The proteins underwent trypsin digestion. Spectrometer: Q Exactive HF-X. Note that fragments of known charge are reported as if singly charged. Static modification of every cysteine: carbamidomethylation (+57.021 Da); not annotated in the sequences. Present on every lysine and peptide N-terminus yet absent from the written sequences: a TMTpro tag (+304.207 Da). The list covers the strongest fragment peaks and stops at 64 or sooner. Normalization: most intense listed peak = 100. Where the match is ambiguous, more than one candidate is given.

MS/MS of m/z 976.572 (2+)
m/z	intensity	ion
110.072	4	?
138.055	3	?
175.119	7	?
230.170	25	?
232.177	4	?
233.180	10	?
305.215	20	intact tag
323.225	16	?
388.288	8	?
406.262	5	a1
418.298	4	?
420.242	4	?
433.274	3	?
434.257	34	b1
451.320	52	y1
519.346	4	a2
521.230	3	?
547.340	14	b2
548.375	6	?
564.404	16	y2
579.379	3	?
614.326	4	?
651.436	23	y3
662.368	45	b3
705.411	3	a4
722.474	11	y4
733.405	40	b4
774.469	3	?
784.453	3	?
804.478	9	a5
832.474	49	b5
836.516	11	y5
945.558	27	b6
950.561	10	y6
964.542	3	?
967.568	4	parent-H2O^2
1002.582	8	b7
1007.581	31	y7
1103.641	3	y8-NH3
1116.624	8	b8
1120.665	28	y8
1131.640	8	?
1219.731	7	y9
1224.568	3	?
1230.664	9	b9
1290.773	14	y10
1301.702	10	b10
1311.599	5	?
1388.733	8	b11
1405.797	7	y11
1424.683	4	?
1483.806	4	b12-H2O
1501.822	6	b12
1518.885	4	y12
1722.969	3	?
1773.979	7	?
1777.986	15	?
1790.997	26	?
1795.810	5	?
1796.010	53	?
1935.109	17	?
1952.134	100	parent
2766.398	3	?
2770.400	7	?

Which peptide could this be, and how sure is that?
EIDAVLGNNASLK
Assignment confidence: 0.99

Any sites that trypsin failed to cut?
None were missed.

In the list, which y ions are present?
y1, y2, y3, y4, y5, y6, y7, y8, y9, y10, y11 and y12.

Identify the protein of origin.
Cytochrome P450 2J6-like isoform X1 (LOC103064814, A0A9F2RF71), residues 322 to 334; it is shared, with other genes numbering 1.

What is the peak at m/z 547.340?
What appears at m/z 547.340 is b2, namely the first 2 residues (EI), charge 1+.